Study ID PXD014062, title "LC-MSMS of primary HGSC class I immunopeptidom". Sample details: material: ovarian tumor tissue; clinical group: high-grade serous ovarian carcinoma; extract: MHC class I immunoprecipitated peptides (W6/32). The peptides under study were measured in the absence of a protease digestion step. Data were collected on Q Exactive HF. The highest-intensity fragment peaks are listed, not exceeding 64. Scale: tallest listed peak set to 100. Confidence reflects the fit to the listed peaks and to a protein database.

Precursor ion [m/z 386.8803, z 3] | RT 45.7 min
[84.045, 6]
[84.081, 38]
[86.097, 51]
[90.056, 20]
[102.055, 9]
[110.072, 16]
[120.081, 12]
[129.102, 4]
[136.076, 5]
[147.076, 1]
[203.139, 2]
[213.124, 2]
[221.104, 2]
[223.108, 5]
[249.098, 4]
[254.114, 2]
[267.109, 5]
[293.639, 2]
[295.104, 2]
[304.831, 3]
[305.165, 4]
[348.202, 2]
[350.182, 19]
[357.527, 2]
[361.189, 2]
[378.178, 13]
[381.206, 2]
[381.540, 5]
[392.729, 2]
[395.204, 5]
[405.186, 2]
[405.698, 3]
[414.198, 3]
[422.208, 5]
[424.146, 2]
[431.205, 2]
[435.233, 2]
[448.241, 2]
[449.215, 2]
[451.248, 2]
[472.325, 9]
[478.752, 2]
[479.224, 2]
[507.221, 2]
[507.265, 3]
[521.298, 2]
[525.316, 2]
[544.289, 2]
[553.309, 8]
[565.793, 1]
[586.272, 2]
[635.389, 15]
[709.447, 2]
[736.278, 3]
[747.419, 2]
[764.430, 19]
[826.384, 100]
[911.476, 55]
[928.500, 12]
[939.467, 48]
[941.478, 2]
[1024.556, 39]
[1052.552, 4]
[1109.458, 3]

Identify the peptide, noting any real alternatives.
KEHEYRLLA, 0.99

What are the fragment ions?
immonium E-H2O 84.045
immonium K-NH3 84.081
immonium L/I 86.097
y1 90.056
immonium E 102.055
immonium H 110.072
immonium Y 136.076
y2 203.139
internal-EH-H2O 249.098
b4-NH3 2+ 254.114
internal-EH 267.109
b3-NH3 378.178
p-NH3 3+ 381.206
b3 395.204
b6 2+ 422.208
internal-EYR-H2O 431.205
internal-EYR 449.215
y7 2+ 451.248
y4 472.325
b7 2+ 478.752
b4-NH3 507.221
internal-HEYR 586.272
y5 635.389
y6 764.430
b6-NH3 826.384
b7-NH3 939.467
b8-NH3 1052.552

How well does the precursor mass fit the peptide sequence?
-0.2 ppm, based on a calculated m/z of 386.8804.

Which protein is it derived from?
Zinc finger protein RFP (TRIM27, P14373), residues 194 to 202.

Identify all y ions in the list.
y1, y2, y4, y5, y6 and y7.

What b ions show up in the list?
b3, b6 and b7.